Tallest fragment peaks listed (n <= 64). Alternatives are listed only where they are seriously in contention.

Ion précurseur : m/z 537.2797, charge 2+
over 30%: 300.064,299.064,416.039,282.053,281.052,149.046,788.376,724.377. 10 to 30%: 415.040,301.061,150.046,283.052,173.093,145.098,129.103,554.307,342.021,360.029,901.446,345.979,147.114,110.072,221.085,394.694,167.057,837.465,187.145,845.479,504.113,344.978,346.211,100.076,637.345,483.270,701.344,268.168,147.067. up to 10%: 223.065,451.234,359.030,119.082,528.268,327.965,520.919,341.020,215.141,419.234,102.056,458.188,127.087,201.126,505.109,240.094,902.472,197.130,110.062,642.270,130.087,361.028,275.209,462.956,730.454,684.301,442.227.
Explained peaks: 110.072 is imm H, 129.103 is y1-H2O, 130.087 is y1-NH3, 145.098 is a2, 147.114 is y1, 173.093 is b2, 201.126 is y2-NH3, 268.168 is b3-H2O, 346.211 is y4, 394.694 is y8 2+, 419.234 is y9-CH4SO 2+, 442.227 is y9-H2O 2+, 451.234 is y9 2+, 483.270 is y5, 528.268 is parent-H2O 2+, 554.307 is y6, 637.345 is y7-CH4SO, 701.344 is y7, 724.377 is y8-CH4SO, 788.376 is y8, 837.465 is y9-CH4SO
Leading candidate: ATLSM[+15.9949]AHAGAK
Confidence in the match: very high
Runners-up: none
Modified residues: oxidation on M5; Explained intensity: 25%; Bond coverage: 7 of 10; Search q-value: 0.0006; Source protein: Malate dehydrogenase, mitochondrial (MDH1, P17505); Residues: 241-251; Organism: Saccharomyces cerevisiae; Observed mass: 1072.545 Da; Termini: one end was not made by the enzyme; Residues the ladder does not order: A1-T2, A8-A10

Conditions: Sample species: Saccharomyces cerevisiae. The study screens AMPylated (and phosphorylated) proteins in yeast mitochondria from wild-type cells and cells lacking the SelO-family AMPylase Fmp40. Percoll-purified mitochondria from both strains were analysed label-free, alongside Trx3-myc pull-downs from both backgrounds. A role for Atp16 serine 29 modification in ATP synthase coupling was then tested with point mutants. Sample details: material: mitochondria; genotype: fmp40 deletion; method: Orbitrap Exploris 480, DDA positive mode. For digestion, trypsin was used. Fragmentation technique: HCD.